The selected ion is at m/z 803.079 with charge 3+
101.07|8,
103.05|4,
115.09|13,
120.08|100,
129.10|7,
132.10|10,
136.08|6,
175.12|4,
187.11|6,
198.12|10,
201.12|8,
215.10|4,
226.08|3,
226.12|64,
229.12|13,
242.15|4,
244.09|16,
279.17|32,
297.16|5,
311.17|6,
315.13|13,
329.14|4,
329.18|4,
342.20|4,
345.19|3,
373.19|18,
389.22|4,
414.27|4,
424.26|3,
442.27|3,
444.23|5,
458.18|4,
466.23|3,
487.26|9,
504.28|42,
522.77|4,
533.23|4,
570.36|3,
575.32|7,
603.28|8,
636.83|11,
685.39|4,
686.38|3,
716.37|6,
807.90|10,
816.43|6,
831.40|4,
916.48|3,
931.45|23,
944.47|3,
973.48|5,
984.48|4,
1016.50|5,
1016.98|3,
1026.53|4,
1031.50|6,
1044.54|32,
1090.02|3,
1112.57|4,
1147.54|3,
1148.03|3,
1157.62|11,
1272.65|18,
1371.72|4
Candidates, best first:
  AGLSLKDMDLIDVNEAFAPQFL, 99%
Modifications: none
Formula: C109H171N25O34S
Theoretical neutral mass: 2406.2141 Da
Matched intensity: 84%
Backbone bonds with an ion: 16 of 21
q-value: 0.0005
Taxon: Mus musculus
Neutral mass: 2406.215 Da
Cleavage: one end was not made by the enzyme
Residues whose order the peaks leave open: A1-L3, N14-E15, A16-F17, P19-Q20
Explained peaks: a(2) = 101.07, imm F = 120.08, y(1) = 132.10, internal DV-CO = 187.11, internal PQ-CO = 198.12, internal LS = 201.12, internal DV = 215.10, internal NE-H2O = 226.08, internal PQ = 226.12, internal DL = 229.12, b(3) = 242.15, internal NE = 244.09, y(2) = 279.17, internal APQ = 297.16, b(4)-H2O = 311.17, internal NEA = 315.13, internal DVN = 329.14, b(4) = 329.18, internal DLI = 342.20, internal PQF = 373.19, y(3)-H2O = 389.22, a(5) = 414.27, b(5)-H2O = 424.26, b(5) = 442.27, internal FAPQ = 444.23, b(9)^2 = 466.23, y(4)-NH3 = 487.26, y(4) = 504.28, b(10)^2 = 522.77, b(6) = 570.36, y(5) = 575.32, b(12)^2 = 636.83, b(7) = 685.39, b(15)^2 = 807.90, b(8) = 816.43, b(9) = 931.45, b(10)-H2O = 1026.53, y(18)-NH3^2 = 1031.50, b(10) = 1044.54, b(11) = 1157.62, b(12) = 1272.65, b(13) = 1371.72

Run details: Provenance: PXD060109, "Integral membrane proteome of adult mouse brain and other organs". Taxon: Mus musculus. Sample conditions: genotype: wild type; material: heart; extract: integral membrane fraction (carbonate-extracted); time: adult. Digested with trypsin.